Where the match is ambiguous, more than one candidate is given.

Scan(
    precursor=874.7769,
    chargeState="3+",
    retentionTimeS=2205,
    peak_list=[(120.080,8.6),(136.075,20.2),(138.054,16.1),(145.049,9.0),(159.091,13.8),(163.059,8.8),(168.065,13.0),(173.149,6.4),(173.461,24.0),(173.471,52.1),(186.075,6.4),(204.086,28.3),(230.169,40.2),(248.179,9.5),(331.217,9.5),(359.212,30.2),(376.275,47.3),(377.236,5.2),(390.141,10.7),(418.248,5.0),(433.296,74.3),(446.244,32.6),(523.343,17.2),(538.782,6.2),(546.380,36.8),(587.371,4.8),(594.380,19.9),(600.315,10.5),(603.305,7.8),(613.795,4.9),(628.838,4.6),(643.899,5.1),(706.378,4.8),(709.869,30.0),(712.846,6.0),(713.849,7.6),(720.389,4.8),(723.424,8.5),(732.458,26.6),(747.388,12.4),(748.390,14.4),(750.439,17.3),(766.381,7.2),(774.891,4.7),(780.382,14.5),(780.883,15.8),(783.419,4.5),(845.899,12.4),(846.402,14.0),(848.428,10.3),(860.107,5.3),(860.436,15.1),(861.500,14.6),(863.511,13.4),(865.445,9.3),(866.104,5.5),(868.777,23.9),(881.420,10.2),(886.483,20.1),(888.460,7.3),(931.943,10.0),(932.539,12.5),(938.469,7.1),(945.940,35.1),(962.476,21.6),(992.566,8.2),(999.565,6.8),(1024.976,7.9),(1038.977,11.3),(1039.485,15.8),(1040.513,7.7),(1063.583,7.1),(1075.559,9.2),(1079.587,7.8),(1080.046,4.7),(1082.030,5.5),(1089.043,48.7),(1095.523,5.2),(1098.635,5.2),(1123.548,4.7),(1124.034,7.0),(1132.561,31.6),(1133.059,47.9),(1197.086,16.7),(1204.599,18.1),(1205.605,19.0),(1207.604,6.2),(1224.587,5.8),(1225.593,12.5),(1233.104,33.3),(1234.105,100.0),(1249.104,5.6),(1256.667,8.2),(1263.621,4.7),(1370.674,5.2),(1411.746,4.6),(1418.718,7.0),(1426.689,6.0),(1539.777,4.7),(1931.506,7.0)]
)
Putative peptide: no peptide assigned
Neutral mass: 2621.309 Da

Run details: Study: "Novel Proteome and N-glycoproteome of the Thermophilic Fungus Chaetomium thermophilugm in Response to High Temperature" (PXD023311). The sample was obtained from Thermochaetoides thermophila. Conditions of this sample: strain: CGMCC 3.17990; material: mycelium; medium: CCM medium; time: 3 days growth; temperature: 30, 50 and 55 °C mixed in one TMT set; fraction: 8. Enzymatic digestion was performed using trypsin. Run on Q Exactive Plus, fragmented with HCD.